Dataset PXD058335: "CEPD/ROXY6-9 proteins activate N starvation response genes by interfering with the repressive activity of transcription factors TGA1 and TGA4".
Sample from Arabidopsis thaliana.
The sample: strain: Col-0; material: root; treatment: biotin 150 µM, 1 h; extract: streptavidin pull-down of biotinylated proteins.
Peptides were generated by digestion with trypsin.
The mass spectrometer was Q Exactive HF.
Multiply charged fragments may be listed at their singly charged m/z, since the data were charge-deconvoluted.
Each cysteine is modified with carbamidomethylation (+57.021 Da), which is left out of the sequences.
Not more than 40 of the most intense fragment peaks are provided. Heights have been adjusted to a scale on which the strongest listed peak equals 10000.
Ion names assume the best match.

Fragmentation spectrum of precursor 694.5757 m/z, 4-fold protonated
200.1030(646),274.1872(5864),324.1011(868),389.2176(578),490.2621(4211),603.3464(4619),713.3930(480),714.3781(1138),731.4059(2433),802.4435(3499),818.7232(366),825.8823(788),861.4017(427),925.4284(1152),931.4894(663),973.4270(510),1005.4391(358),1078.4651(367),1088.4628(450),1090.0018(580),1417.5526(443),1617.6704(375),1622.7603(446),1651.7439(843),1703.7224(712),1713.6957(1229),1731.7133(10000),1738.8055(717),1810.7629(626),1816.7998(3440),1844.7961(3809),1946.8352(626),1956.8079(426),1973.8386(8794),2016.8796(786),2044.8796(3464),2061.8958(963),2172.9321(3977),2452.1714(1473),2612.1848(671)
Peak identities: 200.1030 = internal AQ; 274.1872 = y2; 324.1011 = b2; 389.2176 = y3; 490.2621 = y4; 603.3464 = y5; 713.3930 = y6-H2O; 714.3781 = y6-NH3; 731.4059 = y6; 802.4435 = y7; 931.4894 = y8; 1417.5526 = b11; 1617.6704 = b13; 1703.7224 = a14; 1713.6957 = b14-H2O; 1731.7133 = b14; 1816.7998 = a15; 1844.7961 = b15; 1956.8079 = b16-NH3; 1973.8386 = b16; 2016.8796 = a17; 2044.8796 = b17; 2172.9321 = b18; 2452.1714 = y21; 2612.1848 = y22
Proposed peptides:
1) YCGQLQMIQEQISNLEAQITDVR plus a potassium ion in place of a proton (+37.956 Da), site not determined, good
Species: Homo sapiens
Neutral mass: 2774.274 Da